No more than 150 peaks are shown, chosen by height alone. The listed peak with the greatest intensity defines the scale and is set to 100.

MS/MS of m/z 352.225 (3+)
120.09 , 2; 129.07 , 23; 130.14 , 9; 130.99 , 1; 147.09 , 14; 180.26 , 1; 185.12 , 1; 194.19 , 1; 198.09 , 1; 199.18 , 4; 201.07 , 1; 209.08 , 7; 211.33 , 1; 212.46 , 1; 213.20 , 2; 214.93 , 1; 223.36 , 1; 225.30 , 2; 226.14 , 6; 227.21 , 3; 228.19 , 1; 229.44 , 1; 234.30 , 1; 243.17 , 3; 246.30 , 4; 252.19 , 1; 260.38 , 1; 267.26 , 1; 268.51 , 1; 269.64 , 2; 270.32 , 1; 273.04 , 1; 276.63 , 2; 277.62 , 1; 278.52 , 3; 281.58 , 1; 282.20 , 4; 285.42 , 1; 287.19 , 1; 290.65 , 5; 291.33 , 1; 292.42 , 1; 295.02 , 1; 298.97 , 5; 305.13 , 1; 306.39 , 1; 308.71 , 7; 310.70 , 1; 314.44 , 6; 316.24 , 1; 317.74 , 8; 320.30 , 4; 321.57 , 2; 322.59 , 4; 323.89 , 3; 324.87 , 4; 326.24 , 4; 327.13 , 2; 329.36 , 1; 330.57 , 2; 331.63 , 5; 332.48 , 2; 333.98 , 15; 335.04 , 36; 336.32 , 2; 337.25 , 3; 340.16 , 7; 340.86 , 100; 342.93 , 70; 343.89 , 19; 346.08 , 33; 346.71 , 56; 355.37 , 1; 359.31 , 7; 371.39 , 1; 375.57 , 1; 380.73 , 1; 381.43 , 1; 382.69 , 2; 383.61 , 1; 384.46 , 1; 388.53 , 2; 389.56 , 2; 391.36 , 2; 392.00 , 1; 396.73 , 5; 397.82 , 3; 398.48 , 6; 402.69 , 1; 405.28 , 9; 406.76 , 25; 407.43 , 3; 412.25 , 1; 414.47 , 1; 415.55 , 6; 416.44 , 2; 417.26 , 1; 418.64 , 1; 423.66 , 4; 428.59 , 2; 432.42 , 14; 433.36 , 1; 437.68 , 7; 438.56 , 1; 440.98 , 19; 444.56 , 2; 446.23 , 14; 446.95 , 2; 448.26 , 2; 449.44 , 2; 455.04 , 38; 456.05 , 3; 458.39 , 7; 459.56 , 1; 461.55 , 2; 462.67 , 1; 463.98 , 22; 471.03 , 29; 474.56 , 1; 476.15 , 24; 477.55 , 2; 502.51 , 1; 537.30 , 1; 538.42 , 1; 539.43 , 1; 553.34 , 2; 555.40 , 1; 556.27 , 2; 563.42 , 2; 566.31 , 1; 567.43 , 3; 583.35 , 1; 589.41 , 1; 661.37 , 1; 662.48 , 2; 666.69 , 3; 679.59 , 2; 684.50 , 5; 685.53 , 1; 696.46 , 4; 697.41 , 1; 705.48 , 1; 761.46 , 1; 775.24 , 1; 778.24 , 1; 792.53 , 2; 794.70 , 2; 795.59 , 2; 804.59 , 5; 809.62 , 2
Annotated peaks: y(1)-H2O = 129.07; y(1) = 147.09; b(2) = 243.17; y(2) = 246.30; y(6)-H2O(2+) = 333.98; y(6)(2+) = 342.93; parent-H2O(3+) = 346.08; y(3) = 359.31; b(7)(2+) = 405.28; y(7)(2+) = 406.76; b(8)-NH3(2+) or b(8)-H2O(2+) = 446.23; b(8)(2+) = 455.04; y(4) = 458.39; y(4) isotope = 459.56; y(8)(2+) = 471.03; y(6) = 684.50; y(6) isotope = 685.53; b(6) = 696.46; b(6) isotope = 697.41
Sequence: NKKPEVIVK
Est. probability: 0.99
Not ruled out: none close
Chemical formula: C48H87N13O13; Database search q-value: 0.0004

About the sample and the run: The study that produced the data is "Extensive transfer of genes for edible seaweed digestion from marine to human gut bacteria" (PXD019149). The biological material was derived from Bacteroides thetaiotaomicron. Bacteroides thetaiotaomicron strain 3731 was grown on seaweed-derived carrageenan or galactose as the sole carbon source, in triplicate. Soluble, secreted and membrane proteomes were enriched and analysed by LC-MS/MS to find proteins used in seaweed polysaccharide degradation. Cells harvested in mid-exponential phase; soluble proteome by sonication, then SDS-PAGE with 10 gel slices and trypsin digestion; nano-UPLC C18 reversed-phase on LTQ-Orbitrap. Sample details: strain: 3731. Peptides were produced with trypsin as the protease. MS instrument: LTQ Orbitrap Classic | fragmentation: CID. Fragment tolerance: 0.5 m/z.